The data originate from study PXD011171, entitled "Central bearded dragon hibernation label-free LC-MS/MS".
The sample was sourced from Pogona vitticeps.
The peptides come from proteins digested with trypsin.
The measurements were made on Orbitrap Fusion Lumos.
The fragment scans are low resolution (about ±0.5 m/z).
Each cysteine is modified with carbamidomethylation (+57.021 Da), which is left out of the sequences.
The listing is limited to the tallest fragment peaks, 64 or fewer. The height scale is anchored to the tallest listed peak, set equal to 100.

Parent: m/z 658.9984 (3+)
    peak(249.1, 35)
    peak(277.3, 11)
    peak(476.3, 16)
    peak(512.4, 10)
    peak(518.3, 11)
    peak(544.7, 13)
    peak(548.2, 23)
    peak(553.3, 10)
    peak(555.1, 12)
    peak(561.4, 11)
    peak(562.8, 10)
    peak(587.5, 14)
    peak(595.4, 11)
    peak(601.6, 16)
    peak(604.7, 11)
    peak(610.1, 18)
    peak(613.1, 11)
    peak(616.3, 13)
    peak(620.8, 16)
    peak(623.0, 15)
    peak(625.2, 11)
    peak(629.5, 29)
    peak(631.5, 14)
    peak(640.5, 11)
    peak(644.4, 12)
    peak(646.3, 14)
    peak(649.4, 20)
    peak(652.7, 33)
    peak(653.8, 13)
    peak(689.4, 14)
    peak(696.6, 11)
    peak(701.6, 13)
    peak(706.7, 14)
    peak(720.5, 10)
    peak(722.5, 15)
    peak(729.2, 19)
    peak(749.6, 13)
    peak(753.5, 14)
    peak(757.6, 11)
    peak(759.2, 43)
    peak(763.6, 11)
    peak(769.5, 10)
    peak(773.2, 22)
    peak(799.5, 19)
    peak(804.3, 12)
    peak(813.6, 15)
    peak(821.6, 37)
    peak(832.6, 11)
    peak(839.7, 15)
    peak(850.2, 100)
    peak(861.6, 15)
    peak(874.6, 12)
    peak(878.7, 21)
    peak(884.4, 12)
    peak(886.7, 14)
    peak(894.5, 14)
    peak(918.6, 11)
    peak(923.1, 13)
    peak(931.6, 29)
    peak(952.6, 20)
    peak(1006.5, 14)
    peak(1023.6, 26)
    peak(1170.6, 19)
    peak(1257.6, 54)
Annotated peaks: a2+ = 249.1, b2+ = 277.3, y4+ = 476.3, y9++ or b10++ = 512.4, b5+ = 518.3, y11++ = 629.5, prec-H2O+++ = 652.7, y6+ = 722.5, y14++ = 773.2, y15++ = 821.6, y16++ = 850.2, y17++ = 931.6, b9+ or y8+ = 952.6, y9+ or b10+ = 1023.6, y10+ = 1170.6, y11+ = 1257.6
Rank 1: LYGPSSISFADDFVKNSK
Confidence in the match: confident, 99%
Modifications: none
Formula: C90H135N21O29
Theoretical neutral mass: 1973.9735 Da
Error: -0.0 ppm
Matched intensity: 41%
Protein: Serpin H1 (SERPINH1, A0ABM5FVX0)
Taxon: Pogona vitticeps
Measured neutral mass: 1973.973 Da
Stretches of unproven order: S6-I7, F9-D12, F13-V14, K15-K18